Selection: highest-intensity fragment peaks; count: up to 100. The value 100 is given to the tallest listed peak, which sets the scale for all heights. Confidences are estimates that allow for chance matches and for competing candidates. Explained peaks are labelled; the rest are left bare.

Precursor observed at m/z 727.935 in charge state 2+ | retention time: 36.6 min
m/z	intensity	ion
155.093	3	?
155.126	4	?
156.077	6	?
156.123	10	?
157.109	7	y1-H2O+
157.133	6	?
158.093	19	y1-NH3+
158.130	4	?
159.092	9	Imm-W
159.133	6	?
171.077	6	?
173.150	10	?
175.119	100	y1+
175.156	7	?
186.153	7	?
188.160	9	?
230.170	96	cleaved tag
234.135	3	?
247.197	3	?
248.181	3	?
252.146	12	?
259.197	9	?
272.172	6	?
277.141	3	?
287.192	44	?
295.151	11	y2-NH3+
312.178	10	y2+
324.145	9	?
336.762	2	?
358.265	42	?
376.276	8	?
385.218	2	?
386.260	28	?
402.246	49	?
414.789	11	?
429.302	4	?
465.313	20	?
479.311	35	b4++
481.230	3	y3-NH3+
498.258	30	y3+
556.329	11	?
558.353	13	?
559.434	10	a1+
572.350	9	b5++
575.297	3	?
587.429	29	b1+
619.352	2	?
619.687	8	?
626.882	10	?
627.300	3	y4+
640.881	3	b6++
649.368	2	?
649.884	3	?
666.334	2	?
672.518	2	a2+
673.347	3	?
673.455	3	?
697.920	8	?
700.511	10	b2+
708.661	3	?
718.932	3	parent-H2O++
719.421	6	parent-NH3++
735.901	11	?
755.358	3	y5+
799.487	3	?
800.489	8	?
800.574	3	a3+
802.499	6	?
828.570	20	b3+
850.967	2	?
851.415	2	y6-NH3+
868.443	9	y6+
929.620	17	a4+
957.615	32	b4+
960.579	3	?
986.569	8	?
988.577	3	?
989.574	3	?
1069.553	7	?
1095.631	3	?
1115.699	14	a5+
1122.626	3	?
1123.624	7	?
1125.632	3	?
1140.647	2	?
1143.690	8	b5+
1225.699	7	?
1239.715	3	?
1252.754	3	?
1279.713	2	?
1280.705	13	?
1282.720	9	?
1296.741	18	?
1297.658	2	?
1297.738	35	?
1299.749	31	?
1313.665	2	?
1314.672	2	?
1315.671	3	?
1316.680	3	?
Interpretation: [+229.1629]-K[+229.1629]IQEWHR
Match probability: 99%
Modifications: a TMT 6/10/11-plex tag on the N-terminus and a TMT 6/10/11-plex tag on K1
Elemental formula: C61[13C]8H109N17[15N]2O15
Calculated mass: 1453.8560 Da
Bond coverage: 6 of 6
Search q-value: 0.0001
Neutral mass: 1453.855 Da

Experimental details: Sample origin: Mus musculus. Sample conditions: material: liver. Digest: trypsin. Acquired on Q Exactive HF.